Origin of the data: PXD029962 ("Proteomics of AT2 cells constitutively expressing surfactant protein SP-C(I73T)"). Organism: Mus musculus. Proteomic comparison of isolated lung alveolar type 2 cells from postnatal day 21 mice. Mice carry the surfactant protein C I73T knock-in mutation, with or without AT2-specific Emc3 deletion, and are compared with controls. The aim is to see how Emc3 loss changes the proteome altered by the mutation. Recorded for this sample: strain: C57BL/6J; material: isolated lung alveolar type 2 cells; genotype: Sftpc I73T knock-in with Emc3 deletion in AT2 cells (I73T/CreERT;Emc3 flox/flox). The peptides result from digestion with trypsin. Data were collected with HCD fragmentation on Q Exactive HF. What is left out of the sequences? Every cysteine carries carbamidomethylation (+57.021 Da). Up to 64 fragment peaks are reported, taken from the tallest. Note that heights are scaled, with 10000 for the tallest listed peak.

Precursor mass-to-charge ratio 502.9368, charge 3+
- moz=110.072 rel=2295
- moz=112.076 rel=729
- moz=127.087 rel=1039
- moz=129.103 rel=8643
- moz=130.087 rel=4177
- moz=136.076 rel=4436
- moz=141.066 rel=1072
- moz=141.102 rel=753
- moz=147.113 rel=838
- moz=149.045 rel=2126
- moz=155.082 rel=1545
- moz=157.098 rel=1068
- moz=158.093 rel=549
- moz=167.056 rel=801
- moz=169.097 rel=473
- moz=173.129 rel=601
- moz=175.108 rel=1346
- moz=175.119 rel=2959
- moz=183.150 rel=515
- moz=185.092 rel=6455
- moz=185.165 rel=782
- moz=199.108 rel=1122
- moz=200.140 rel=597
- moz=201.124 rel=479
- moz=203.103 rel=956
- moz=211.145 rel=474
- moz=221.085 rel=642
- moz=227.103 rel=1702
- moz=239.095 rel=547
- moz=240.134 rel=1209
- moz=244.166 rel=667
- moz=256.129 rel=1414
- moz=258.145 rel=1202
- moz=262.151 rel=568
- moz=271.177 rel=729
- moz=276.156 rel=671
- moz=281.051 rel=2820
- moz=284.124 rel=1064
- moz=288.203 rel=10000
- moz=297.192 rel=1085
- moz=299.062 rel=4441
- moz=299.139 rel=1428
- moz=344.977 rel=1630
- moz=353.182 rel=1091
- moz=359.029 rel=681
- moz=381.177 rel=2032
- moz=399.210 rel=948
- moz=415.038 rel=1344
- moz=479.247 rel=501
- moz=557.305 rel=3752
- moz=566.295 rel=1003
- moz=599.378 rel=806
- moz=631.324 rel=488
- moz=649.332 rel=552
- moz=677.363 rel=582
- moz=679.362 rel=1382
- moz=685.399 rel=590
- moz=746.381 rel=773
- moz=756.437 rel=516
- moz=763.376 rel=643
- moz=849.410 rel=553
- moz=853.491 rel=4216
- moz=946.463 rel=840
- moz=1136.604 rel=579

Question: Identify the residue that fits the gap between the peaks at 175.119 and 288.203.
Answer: The gap equals 113.084 and corresponds to leucine or isoleucine (L/I), which has a residue mass of 113.084.

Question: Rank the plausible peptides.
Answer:
#1 TTAPGPEPAKPGDLR | very high, 99%

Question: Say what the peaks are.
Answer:
m/z 175.119: y1
m/z 288.203: y2
m/z 557.305: y5
m/z 685.399: y6
m/z 756.437: y7
m/z 853.491: y8
m/z 1136.604: y11
m/z 203.103: b2
m/z 158.093: y1-17
m/z 271.177: y2-17
m/z 185.092: b2-18
m/z 256.129: b3-18
m/z 353.182: b4-18
m/z 175.108: a2
m/z 284.124: int GPE
m/z 297.192: int PAK
m/z 381.177: int PGPE
m/z 566.295: int PAKPGD

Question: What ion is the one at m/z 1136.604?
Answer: At m/z 1136.604 the ion is y11, which denotes the last 11 residues (GPEPAKPGDLR), charge 1+.

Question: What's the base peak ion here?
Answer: The ion y2 accounts for m/z 288.203: the last 2 residues (LR), charge 1+.

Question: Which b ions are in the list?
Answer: b2.